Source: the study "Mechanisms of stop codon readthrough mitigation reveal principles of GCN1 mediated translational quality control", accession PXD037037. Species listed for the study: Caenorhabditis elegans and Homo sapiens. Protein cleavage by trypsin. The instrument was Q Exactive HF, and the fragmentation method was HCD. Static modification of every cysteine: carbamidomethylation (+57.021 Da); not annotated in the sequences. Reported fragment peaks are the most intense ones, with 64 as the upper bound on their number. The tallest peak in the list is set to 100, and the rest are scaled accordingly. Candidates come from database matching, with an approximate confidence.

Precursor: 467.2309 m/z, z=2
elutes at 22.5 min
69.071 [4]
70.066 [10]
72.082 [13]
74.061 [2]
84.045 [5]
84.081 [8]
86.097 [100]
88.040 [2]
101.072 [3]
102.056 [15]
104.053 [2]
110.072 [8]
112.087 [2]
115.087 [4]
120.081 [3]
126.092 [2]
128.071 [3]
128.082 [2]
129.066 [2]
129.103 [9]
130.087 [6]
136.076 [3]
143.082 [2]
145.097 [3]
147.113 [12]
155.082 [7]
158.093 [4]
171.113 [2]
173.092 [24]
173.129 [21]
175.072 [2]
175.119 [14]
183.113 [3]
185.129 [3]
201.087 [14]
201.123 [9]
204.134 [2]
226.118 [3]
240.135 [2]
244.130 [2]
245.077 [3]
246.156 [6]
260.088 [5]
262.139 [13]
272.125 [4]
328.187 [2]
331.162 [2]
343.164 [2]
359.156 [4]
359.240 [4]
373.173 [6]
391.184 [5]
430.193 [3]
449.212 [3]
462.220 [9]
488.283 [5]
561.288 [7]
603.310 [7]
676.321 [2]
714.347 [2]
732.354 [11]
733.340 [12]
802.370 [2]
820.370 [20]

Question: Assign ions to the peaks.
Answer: y1 147.11; y2 262.14; y3 391.18; y4 462.22; y5 561.29; y6 676.32; y7 733.34; y8 820.37; b2 201.12; b4 373.17; y1-H2O 129.10; y1-NH3 130.09; y2-H2O 244.13; b2-H2O 183.11; b3-H2O 240.14; a2 173.13; VA internal 171.11; AE-CO internal 173.09; AE internal 201.09; ED internal 245.08; SGD internal 260.09; GDV internal 272.13; GDVA internal 343.16; SGDV internal 359.16; V immonium 72.08; E-H2O immonium 84.05; K-NH3 immonium 84.08; L/I immonium 86.10; D immonium 88.04; E immonium 102.06

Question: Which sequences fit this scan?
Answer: ISGDVAEDK, 0.99

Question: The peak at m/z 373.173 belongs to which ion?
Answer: m/z 373.173 is labelled b4, which refers to the first 4 residues (ISGD), charge 1+.